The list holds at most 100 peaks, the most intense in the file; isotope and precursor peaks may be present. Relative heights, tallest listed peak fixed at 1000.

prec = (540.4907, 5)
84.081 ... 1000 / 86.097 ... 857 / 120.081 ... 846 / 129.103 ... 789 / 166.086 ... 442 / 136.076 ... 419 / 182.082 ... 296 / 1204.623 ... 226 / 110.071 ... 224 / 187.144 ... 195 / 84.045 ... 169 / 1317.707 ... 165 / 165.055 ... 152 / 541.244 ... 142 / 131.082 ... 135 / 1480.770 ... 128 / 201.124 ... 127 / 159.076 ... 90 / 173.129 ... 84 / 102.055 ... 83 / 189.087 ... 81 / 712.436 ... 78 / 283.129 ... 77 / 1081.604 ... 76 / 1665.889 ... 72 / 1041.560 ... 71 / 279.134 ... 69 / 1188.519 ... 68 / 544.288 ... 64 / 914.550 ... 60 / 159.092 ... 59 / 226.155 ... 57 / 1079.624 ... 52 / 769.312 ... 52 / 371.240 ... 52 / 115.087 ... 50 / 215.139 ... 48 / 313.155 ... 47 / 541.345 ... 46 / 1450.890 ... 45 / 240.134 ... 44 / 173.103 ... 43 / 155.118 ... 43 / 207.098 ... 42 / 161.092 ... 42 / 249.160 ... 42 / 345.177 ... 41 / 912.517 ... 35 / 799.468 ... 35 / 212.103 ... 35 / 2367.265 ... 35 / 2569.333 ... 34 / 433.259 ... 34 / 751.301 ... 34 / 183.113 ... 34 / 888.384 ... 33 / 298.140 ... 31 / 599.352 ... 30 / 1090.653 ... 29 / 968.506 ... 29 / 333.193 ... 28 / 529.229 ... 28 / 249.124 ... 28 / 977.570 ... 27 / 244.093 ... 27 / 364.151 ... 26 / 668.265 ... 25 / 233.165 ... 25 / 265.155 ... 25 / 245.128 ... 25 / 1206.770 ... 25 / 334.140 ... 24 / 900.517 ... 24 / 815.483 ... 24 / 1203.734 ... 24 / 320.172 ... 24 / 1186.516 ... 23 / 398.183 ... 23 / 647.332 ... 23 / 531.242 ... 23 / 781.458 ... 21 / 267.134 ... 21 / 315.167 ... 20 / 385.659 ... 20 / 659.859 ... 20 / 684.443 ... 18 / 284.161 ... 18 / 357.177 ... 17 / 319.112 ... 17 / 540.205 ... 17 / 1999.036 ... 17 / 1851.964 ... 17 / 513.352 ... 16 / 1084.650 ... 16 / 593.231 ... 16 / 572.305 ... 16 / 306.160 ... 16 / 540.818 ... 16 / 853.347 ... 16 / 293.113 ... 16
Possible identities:
1. KADEKKFWGKYLYEIARRHPY: very strong
Mods: none; Error: -0.3 ppm; Share of listed intensity explained: 52%; Bond coverage: 12 of 20; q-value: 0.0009; From protein: Albumin (ALB, P02769); Residues: 151-171; Organism: Bos taurus; Neutral mass: 2697.417 Da
Annotated peaks: 182.082 y1 | 279.134 y2 | 912.517 y7 | 1041.560 y8 | 1204.623 y9 | 1317.707 y10 | 1480.770 y11 | 1665.889 y13 | 1851.964 y14 | 1999.036 y15 | 315.167 b3 | 572.305 b5 | 398.183 y3-H2O | 183.113 b2-NH3 | 298.140 b3-NH3 | 84.045 immonium E-H2O | 84.081 immonium K-NH3 | 86.097 immonium L/I | 102.055 immonium E | 110.071 immonium H | 120.081 immonium F | 136.076 immonium Y | 159.092 immonium W

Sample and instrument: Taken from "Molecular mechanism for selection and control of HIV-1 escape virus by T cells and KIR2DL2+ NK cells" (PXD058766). Species in the dataset: Homo sapiens and Human immunodeficiency virus 1. Experimental condition: strain: CD4.221-C*12:02; material: B lymphoblastoid cells; treatment: HIV-1 NL4-3 PolV472A infection; genotype: virus Pol V472A mutant; time: 3 days post infection; extract: HLA class I peptides (W6/32 immunoprecipitation); fraction: even fraction pool. Peptides analyzed as is, no protease digest. MS/MS acquired on Q Exactive HF.